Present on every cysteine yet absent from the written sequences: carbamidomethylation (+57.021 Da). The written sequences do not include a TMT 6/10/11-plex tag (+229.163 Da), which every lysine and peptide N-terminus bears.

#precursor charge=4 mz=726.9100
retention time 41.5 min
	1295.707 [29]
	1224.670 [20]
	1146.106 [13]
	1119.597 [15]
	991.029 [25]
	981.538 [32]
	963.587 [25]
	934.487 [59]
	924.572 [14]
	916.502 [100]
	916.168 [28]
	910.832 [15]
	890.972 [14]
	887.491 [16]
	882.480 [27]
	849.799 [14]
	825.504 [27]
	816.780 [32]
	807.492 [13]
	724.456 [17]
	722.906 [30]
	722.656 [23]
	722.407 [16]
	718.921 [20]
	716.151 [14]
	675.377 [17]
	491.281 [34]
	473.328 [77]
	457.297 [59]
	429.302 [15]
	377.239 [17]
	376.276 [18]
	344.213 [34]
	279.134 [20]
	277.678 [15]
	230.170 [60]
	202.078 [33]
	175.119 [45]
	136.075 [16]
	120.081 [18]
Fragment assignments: y1 +R = 175.119, y14^2 = 890.972, y15^2 +S = 934.487, y16^2 +I = 991.029, y19^2 +GTV = 1119.597, y21^2 +PL = 1224.670, y21^3 = 816.780, b1 +N = 344.213, b2 +I = 457.297, b5 +PLG = 724.456, b6 +T = 825.504, b7 +V = 924.572, b6-H2O = 807.492, a2 = 429.302, prec-H2O^4 = 722.407, prec-NH3^4 = 722.656, tag ion = 230.170, prec-NH3^4 M+1 = 722.906
Peptide call: NIPLGTVISCVEMKPGQGAILAR, carrying a sodium ion in place of a proton (+21.982 Da) at an undetermined site
Confidence: 0.40
Close rivals: something unlisted (0.60)
Observed mass: 2903.611 Da

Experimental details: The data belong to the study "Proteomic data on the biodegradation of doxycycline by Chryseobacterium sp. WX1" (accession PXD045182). The sample originates from Chryseobacterium sp. P567. Proteolytic enzyme: trypsin. Precursors were fragmented using HCD; instrument: Orbitrap Exploris 480.